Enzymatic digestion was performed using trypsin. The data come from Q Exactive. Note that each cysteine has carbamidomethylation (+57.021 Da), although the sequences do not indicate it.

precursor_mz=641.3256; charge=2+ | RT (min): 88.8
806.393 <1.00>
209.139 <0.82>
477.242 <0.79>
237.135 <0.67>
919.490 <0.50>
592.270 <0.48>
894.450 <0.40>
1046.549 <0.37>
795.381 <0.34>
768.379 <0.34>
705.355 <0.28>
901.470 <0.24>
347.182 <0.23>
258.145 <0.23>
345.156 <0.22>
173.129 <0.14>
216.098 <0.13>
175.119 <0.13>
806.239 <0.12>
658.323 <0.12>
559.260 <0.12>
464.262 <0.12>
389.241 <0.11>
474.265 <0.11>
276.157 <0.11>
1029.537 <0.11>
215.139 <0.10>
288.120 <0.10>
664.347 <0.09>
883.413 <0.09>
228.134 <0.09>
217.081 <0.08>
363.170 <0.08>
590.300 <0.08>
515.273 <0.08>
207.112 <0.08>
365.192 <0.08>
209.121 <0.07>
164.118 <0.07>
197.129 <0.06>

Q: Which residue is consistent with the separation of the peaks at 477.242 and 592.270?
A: Between the peaks lies a gap of 115.028, matching aspartate (D), for which the residue mass is 115.027.

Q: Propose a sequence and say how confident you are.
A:
1. FSQLTLDGSGTR, near certain, 99%

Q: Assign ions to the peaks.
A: 175.119 (y1), 197.129 (internal LT-H2O), 207.112 (a2), 215.139 (internal LT), 216.098 (internal SQ), 288.120 (y6-NH3²⁺), 345.156 (b3-H2O), 363.170 (b3), 477.242 (y5), 515.273 (y10-H2O²⁺), 592.270 (y6), 705.355 (y7), 806.393 (y8), 901.470 (y9-H2O), 919.490 (y9), 1029.537 (y10-H2O)
Probably co-isolated: HVQVAEMVIEK, charge 2, m/z 641.85; its peaks: 237.135 (b2), 276.157 (y2), 365.192 (b3), 389.241 (y3), 464.262 (b4), 664.347 (b6), 795.381 (b7), 894.450 (b8)